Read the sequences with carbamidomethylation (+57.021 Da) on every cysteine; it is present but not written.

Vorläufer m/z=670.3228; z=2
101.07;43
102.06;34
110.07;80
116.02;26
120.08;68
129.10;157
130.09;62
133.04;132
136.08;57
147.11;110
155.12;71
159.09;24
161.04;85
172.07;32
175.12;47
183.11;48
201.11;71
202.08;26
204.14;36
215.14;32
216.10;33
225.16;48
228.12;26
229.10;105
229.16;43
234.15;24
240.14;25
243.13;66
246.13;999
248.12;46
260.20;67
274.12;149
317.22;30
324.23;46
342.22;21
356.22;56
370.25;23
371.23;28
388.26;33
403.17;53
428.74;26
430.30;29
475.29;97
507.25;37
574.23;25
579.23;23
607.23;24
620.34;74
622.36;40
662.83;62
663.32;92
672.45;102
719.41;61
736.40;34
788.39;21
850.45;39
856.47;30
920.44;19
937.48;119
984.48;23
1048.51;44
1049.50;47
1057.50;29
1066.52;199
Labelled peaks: 147.11 = y1 +K | 260.20 = y2 +L | 388.26 = y3 +Q | 475.29 = y4 +S | 622.36 = y5 +F | 736.40 = y6 +N | 850.45 = y7 +N | 937.48 = y8 +S | 1066.52 = y9 +E | 274.12 = b2 +CI | 403.17 = b3 +E | 129.10 = y1-H2O | 130.09 = y1-NH3 | 370.25 = y3-H2O | 371.23 = y3-NH3 | 1048.51 = y9-H2O | 1049.50 = y9-NH3 | 133.04 = a1 | 246.13 = a2 | 202.08 = int. SN | 215.14 = int. IE-CO | 216.10 = int. SQ | 243.13 = int. IE | 101.07 = imm. Q | 102.06 = imm. E | 120.08 = imm. F
Possible identities:
#1 CIESNNFSQLK 0.99
PTMs: only the fixed ones | Chemical formula: C56H90N16O20S | Monoisotopic mass: 1338.6238 Da | Error: +5.4 ppm | Intensity explained: 61% | Cleavages seen: 9 of 10 | Protein match: N-acetylphosphatidylethanolamine-hydrolyzing phospholipase D (CAALFM_C100470CA, Q5ABA9) | Location: 136-146 | Precursor neutral mass: 1338.631 Da

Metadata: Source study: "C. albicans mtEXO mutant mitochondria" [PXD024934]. The biological source of the sample is Candida albicans. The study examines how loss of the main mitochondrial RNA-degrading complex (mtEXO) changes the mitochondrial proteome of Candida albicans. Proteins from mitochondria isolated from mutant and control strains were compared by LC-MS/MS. Sample details: material: isolated mitochondria; extract: FASP trypsin digest. The digestion used trypsin. Instrument: LTQ Orbitrap Elite, HCD.